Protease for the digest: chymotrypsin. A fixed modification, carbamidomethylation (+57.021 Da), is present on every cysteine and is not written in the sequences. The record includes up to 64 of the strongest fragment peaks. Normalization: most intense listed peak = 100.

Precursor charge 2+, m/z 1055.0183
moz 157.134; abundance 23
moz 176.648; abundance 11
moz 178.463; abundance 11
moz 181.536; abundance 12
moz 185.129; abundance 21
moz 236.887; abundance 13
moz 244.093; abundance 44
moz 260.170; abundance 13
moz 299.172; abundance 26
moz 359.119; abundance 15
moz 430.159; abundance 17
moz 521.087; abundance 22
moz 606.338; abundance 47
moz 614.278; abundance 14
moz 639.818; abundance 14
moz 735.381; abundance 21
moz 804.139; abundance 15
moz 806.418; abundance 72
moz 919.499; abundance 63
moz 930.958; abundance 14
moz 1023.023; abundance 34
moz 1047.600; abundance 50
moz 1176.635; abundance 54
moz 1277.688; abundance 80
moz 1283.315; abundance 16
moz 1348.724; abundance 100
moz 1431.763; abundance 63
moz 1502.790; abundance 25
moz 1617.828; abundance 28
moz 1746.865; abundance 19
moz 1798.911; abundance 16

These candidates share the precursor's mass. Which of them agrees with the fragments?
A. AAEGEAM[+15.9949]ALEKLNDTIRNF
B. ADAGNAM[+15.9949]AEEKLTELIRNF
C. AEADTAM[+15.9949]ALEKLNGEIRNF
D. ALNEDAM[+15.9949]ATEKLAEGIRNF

D, namely ALNEDAM[+15.9949]ATEKLAEGIRNF.

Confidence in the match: 99%
Interpreted peaks: 157.134 a2 | 185.129 b2 | 244.093 int NE | 299.172 b3 | 359.119 int NED | 430.159 int NEDA | 606.338 y5 | 614.278 b6 | 735.381 y6 | 806.418 y7 | 919.499 y8 | 1023.023 precursor-CH4SO++ | 1047.600 y9 | 1176.635 y10 | 1277.688 y11 | 1348.724 y12 | 1431.763 y13-CH4SO | 1502.790 y14-CH4SO | 1617.828 y15-CH4SO | 1746.865 y16-CH4SO